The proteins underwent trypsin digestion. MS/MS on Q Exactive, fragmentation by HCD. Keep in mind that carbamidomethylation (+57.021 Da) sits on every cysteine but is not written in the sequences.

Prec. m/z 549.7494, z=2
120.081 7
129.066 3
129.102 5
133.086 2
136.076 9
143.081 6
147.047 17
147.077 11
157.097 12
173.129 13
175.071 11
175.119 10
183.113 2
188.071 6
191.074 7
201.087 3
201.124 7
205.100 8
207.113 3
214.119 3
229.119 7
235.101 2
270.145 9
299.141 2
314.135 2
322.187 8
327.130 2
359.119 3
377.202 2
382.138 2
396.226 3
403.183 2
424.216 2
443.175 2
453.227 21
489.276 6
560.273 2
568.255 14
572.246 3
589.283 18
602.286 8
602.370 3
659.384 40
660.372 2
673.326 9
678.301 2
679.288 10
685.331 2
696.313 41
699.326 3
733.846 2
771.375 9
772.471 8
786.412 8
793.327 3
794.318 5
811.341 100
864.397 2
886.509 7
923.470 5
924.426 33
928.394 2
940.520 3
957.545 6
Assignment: SSIDQDMFR (0.99)
Mods: none; Molecular formula: C45H71N13O17S; Calculated monoisotopic mass: 1097.4812 Da; Intensity explained: 56%; Cleavages seen: 7 of 8; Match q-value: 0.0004; Neutral mass: 1097.484 Da; Order not shown by the fragments: none
Fragment ions: 120.08 (immonium F), 147.08 (a2), 173.13 (internal SI-CO), 175.07 (b2), 175.12 (y1), 183.11 (internal SI-H2O), 201.12 (internal SI), 229.12 (internal ID), 270.15 (b3-H2O), 322.19 (y2), 359.12 (internal DQD), 403.18 (b4), 453.23 (y3), 568.26 (y4), 678.30 (y5-H2O), 679.29 (y5-NH3), 696.31 (y5), 793.33 (y6-H2O), 794.32 (y6-NH3), 811.34 (y6), 924.43 (y7)